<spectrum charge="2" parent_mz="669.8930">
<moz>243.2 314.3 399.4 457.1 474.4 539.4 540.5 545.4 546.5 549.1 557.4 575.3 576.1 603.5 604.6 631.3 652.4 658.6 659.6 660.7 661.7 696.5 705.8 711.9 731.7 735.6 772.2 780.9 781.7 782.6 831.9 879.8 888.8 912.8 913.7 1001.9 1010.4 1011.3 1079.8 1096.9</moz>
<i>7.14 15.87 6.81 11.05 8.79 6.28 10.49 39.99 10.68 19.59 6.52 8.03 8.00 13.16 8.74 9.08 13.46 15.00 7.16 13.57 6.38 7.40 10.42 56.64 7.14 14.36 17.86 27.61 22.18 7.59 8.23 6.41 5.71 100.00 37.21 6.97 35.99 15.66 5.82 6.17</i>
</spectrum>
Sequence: LEALPHGVYVLK
Conf.: fairly high
Monoisotopic mass: 1337.7707 Da; Matched intensity: 33%; Neutral mass: 1337.771 Da; Order not fixed by the main ion series: L1-E2, P5-K12
Peak identities: 912.8 = y(8); 457.1 = y(8)^2+; 1096.9 = y(10); 549.1 = y(10)^2+; 314.3 = b(3); 399.4 = a(4); 660.7 = parent-H2O^2+; 913.7 = y(8) 13C

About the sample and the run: Sampled organism(s): Selaginella moellendorffii. Conditions of this sample: run type: fraction series; material: green tissue; extract: native protein extract, size exclusion chromatography; fraction: SEC fraction 26. The peptides result from digestion with trypsin. Mass spectrometer used: Orbitrap Fusion Lumos. The fragment scans are low resolution (about ±0.5 m/z).